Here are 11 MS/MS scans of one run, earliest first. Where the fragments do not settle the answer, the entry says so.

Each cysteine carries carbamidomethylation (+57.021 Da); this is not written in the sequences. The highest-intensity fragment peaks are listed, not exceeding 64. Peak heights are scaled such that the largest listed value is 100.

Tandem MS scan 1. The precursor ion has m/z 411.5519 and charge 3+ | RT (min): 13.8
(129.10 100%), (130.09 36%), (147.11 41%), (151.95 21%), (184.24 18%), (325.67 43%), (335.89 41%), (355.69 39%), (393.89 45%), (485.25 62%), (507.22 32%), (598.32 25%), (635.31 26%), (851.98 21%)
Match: RAEQLKDNMK, probability 90%
Peak assignments:
y1-H2O	129.10
y1-NH3	130.09
y1	147.11
b4	485.25
y4	507.22
b5	598.32
y5	635.31

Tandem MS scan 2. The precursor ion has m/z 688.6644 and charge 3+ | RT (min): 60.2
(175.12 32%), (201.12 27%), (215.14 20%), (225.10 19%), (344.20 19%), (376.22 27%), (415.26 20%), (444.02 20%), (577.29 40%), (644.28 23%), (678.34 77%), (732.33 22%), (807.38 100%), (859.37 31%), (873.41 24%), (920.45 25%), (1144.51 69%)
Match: GDDEKVSAGLGDIETSNTAGK, probability 90%
Peak assignments:
y4	376.22
y6	577.29
b6	644.28
y7	678.34
y8	807.38
b9	859.37
y9	920.45
b12	1144.51

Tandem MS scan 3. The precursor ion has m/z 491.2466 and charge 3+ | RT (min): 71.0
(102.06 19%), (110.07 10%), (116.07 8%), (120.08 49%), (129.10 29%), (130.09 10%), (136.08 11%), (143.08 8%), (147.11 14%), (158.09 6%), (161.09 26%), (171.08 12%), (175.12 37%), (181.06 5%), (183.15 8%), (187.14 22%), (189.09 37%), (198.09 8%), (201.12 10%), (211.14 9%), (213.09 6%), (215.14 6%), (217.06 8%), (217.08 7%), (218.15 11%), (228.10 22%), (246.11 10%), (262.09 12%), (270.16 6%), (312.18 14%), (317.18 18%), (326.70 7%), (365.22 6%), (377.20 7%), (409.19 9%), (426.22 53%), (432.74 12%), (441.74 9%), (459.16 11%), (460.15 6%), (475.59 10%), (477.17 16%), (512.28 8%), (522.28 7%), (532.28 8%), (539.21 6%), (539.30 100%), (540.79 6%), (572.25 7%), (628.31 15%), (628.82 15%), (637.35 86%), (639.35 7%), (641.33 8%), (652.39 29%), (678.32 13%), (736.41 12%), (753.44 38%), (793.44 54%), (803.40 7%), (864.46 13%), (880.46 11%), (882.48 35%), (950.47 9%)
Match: M(ox)NNTIETILNHR, probability 90%
Peak assignments:
imm(E)	102.06
imm(H)	110.07
y1-NH3	158.09
y1	175.12
internal TI-CO	187.14
b2-CH4SO	198.09
internal TI	215.14
b2	262.09
y4 2+	270.16
y2	312.18
y5 2+	326.70
y3-NH3	409.19
y3	426.22
y7-H2O 2+	432.74
y7 2+	441.74
b4-H2O	459.16
b4-NH3	460.15
b4	477.17
y4-NH3	522.28
y4	539.30
b5-H2O	572.25
y5	652.39
y6-NH3	736.41
y6	753.44
y7-H2O	864.46
y7	882.48

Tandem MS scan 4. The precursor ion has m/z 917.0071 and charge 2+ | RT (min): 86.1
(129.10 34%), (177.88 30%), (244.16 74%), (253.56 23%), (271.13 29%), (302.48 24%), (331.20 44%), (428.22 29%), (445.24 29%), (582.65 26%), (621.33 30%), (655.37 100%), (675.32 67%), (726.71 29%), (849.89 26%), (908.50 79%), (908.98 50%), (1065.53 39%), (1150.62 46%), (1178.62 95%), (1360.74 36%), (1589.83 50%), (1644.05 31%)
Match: YRVGANYLQLPINSPK, probability 90%
Peak assignments:
y1-H2O	129.10
y2	244.16
y3	331.20
y6	655.37
parent-NH3 2+	908.50
a10	1150.62
b10	1178.62
b14	1589.83

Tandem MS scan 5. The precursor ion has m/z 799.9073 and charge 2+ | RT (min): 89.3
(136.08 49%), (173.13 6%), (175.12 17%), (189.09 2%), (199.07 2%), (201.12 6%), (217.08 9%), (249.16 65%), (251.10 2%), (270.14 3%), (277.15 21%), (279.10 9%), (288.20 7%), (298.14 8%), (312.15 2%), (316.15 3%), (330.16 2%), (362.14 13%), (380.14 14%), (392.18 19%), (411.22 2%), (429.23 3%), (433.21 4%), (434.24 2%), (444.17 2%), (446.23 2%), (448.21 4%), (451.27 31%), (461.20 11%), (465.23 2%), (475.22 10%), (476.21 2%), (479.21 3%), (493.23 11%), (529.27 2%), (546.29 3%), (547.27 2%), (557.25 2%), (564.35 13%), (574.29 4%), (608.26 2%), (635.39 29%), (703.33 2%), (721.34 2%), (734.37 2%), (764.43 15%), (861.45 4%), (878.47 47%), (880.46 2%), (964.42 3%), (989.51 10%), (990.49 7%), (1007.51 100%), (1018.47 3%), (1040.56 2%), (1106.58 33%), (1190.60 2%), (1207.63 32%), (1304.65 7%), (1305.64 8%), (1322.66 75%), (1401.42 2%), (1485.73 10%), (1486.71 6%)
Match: IYDTVENEAIYIR, probability 99%
Peak assignments:
imm(Y)	136.08
internal TV-CO	173.13
y1	175.12
internal DT-CO	189.09
internal DT-H2O	199.07
internal TV	201.12
internal DT	217.08
a2	249.16
internal YD-CO	251.10
b2	277.15
internal YD	279.10
y2	288.20
internal DTV-H2O	298.14
internal TVE-H2O	312.15
internal DTV	316.15
internal TVE	330.16
internal YDT-H2O	362.14
internal YDT	380.14
b3	392.18
y3-NH3	434.24
internal ENEA	444.17
y3	451.27
a4	465.23
b4-H2O	475.22
internal YDTV	479.21
b4	493.23
y4	564.35
b5-H2O	574.29
y5	635.39
b6-H2O	703.33
b6	721.34
y6	764.43
y7-NH3	861.45
y7	878.47
b8	964.42
y8-H2O	989.51
y8-NH3	990.49
y8	1007.51
y9	1106.58
y10-NH3	1190.60
y10	1207.63
y11-H2O	1304.65
y11-NH3	1305.64
y11	1322.66
y12	1485.73

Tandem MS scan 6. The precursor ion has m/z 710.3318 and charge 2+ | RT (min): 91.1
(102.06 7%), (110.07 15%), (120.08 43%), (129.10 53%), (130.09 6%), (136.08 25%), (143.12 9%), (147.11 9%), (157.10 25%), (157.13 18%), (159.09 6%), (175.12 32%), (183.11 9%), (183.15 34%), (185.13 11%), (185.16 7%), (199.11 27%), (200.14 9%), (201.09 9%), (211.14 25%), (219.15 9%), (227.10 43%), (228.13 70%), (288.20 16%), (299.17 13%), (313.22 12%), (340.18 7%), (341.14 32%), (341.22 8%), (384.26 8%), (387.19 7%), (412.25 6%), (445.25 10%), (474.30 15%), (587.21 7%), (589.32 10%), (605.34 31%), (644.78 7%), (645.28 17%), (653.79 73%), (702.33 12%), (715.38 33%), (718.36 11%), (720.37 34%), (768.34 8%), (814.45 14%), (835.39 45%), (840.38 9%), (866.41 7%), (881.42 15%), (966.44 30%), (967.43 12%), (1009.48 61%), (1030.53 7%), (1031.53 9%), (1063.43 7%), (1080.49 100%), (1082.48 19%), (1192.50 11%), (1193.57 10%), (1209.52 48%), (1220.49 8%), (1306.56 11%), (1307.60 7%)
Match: LPENMDDMSVLR, probability 99%
Peak assignments:
imm(E)	102.06
y1	175.12
a2	183.15
internal PE-CO	199.11
b2	211.14
internal PE	227.10
y2	288.20
b3	340.18
internal PEN	341.14
y4	474.30
internal PENMD	587.21
y5	605.34
y11-H2O 2+	644.78
y11-NH3 2+	645.28
y11 2+	653.79
y6	720.37
y7	835.39
y8	966.44
y9	1080.49
y10-NH3	1192.50
y10	1209.52
y11	1306.56
Another precursor seems to contribute: GVALAGAYEALEEK, charge 2, m/z 710.87; its peaks: y1 147.11, b2 157.10, b3 228.13, b4 341.22, y5 589.32, y6 718.36, y7 881.42, y9 1009.48

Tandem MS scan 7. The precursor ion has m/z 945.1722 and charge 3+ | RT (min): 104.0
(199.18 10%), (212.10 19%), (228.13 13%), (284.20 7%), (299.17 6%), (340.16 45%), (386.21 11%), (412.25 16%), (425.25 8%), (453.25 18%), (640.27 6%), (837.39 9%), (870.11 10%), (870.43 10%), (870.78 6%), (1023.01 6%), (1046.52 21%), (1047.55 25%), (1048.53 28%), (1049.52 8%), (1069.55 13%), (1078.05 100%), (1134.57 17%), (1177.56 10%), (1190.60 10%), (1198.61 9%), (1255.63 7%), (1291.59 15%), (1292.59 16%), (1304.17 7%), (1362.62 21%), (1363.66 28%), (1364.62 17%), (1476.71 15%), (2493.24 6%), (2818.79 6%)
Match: LLPNQLPNDVSITLIDRNPYHCLK, probability 60%
Peak assignments:
a2	199.18
internal PNQ	340.16
y18-NH3 2+	1069.55
y18 2+	1078.05
y19 2+	1134.57
y20 2+	1198.61
y21 2+	1255.63
y22 2+	1304.17
y21-NH3	2493.24

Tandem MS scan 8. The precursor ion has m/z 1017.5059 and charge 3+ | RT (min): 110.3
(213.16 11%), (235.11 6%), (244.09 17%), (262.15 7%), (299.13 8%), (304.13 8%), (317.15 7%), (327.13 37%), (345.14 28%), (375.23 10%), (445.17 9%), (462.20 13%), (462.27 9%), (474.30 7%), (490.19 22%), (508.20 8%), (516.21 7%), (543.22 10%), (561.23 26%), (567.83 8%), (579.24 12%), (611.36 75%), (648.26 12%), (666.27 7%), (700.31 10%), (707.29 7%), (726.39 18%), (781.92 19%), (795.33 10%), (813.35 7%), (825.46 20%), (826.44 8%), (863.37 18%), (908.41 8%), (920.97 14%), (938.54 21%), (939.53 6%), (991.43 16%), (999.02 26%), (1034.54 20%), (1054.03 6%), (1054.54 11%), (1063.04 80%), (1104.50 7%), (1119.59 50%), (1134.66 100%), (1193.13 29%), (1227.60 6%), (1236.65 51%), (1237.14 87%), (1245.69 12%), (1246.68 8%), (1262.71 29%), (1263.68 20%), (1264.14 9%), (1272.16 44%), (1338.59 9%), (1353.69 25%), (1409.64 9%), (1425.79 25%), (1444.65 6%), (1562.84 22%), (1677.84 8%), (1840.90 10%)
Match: DAGTYASFLGAGVYDHYQPVIVDHVISR, probability 99%
Peak assignments:
internal VI	213.16
internal YA	235.11
b3	244.09
y2	262.15
a4	317.15
b4-H2O	327.13
b4	345.14
y3	375.23
y4	474.30
b5-H2O	490.19
b5	508.20
b6-H2O	561.23
y10 2+	567.83
b6	579.24
y5	611.36
b7-H2O	648.26
b7	666.27
y6	726.39
y13 2+	781.92
b8-H2O	795.33
b8	813.35
y7	825.46
b9-H2O	908.41
y15 2+	920.97
y8	938.54
y17 2+	999.02
y18 2+	1034.54
y19-H2O 2+	1054.03
y19-NH3 2+	1054.54
y19 2+	1063.04
y20 2+	1119.59
y10	1134.66
y21 2+	1193.13
y22 2+	1236.65
y11-NH3	1245.69
y11	1262.71
y23 2+	1272.16
y24 2+	1353.69
y12	1425.79
y13	1562.84
y14	1677.84
y15	1840.90

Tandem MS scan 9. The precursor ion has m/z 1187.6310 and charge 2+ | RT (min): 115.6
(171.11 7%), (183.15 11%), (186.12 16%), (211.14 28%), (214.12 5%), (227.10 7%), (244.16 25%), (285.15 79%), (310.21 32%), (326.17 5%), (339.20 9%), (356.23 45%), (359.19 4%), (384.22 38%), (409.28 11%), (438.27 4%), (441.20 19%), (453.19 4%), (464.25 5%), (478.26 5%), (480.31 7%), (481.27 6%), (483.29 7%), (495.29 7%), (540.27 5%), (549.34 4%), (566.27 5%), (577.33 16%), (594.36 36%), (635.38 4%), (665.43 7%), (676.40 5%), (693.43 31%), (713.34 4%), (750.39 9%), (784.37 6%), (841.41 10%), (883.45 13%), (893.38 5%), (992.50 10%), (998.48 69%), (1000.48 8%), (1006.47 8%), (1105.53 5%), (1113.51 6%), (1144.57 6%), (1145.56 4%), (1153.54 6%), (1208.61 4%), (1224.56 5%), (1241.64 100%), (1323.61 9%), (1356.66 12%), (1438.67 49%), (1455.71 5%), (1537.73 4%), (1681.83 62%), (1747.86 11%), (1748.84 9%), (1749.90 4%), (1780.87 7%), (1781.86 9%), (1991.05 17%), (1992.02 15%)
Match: VANVPIVPEVDPPEELFAVDPK, probability 99%
Peak assignments:
b2	171.11
internal PI-CO	183.15
internal NV-CO	186.12
internal PI	211.14
internal NV	214.12
internal PE	227.10
y2	244.16
b3	285.15
internal VPI	310.21
internal VPE	326.17
a4	356.23
y3	359.19
b4	384.22
internal VPIV	409.28
internal PEVD	441.20
b5-NH3	464.25
b5	481.27
b6-NH3	577.33
b6	594.36
internal PIVPEV	635.38
a7	665.43
b7-NH3	676.40
b7	693.43
y14-NH3 2+	784.37
y15 2+	841.41
y10	1144.57
y11	1241.64
y12	1356.66
y13	1455.71
y15	1681.83
y16	1780.87
y18	1991.05

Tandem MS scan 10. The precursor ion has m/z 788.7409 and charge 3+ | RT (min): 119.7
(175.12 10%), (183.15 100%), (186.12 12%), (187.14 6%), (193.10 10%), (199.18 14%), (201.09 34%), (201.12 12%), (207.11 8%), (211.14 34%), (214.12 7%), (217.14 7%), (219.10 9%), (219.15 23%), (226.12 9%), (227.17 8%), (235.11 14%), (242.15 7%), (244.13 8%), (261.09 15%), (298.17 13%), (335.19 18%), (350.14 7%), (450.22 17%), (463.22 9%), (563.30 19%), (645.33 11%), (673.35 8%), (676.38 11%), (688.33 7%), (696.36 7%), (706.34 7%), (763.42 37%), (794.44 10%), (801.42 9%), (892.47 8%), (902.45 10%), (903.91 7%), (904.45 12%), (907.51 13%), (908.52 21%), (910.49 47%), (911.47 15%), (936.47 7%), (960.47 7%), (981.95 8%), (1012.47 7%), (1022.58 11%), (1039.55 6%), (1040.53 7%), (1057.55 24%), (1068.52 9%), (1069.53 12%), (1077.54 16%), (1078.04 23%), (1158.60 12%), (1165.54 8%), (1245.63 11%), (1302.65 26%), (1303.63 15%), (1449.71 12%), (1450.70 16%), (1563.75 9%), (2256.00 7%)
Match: PISFLDKNFGSTFFSLLDSTK, probability 99%
Peak assignments:
a2	183.15
internal LL-CO	199.18
internal IS	201.12
internal SF-CO	207.11
b2	211.14
internal LL	227.17
internal SF	235.11
internal DK	244.13
b3	298.17
y3	335.19
y4	450.22
y5	563.30
b12-H2O 2+	645.33
b6	673.35
y6	676.38
y7	763.42
y8-H2O	892.47
y8	910.49
y9-H2O	1039.55
y9-NH3	1040.53
y9	1057.55
y19-H2O 2+	1068.52
y19 2+	1077.54
y19 2+ iso1	1078.04
y10	1158.60
y11	1245.63
y12	1302.65
y13	1449.71
y14	1563.75

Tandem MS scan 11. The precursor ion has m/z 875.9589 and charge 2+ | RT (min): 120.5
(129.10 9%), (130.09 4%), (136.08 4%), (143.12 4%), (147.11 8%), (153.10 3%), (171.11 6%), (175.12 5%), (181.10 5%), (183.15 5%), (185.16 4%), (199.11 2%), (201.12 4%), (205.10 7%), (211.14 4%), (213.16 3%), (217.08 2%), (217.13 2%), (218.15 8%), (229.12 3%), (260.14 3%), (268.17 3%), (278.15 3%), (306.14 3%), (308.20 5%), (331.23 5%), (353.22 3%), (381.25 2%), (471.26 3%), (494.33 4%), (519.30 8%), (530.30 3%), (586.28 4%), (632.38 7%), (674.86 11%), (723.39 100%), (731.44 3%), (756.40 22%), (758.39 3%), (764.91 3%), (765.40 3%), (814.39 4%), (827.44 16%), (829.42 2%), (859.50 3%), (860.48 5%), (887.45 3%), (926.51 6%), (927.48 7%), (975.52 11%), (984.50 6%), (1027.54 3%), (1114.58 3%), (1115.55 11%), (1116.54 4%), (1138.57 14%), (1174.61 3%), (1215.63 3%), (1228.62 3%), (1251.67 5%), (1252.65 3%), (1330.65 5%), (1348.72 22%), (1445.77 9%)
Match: FGTPPLYDEVIGMLAK, probability 99%
Peak assignments:
y1-H2O	129.10
y1-NH3	130.09
imm(Y)	136.08
internal IG-CO	143.12
y1	147.11
internal IG	171.11
internal TP-H2O	181.10
internal PL-CO	183.15
internal VI-CO	185.16
internal TP	199.11
y2-NH3	201.12
b2	205.10
internal PL	211.14
internal VI	213.16
y2	218.15
internal EV	229.12
a3	278.15
b3	306.14
internal PPL	308.20
y3	331.23
internal PPLY	471.26
y5	519.30
internal PPLYD	586.28
y6	632.38
y12 2+	674.86
y13 2+	723.39
y7	731.44
b7-H2O	758.39
y14-H2O 2+	764.91
y14-NH3 2+	765.40
y8	860.48
y9	975.52
y10	1138.57
y11	1251.67
y12	1348.72
y13	1445.77

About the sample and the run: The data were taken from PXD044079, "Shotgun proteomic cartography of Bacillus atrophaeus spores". Source species: Bacillus atrophaeus ATCC 9372. Shotgun proteomics was used to catalogue the proteome of Bacillus atrophaeus spores, a biological indicator used to test decontamination procedures. Four spore protein samples were analysed. Sample conditions: strain: ATCC 9372; material: spores; extract: SDS-PAGE single band, trypsin digest. The digest was prepared with trypsin. Tandem mass spectra were obtained on Q Exactive HF.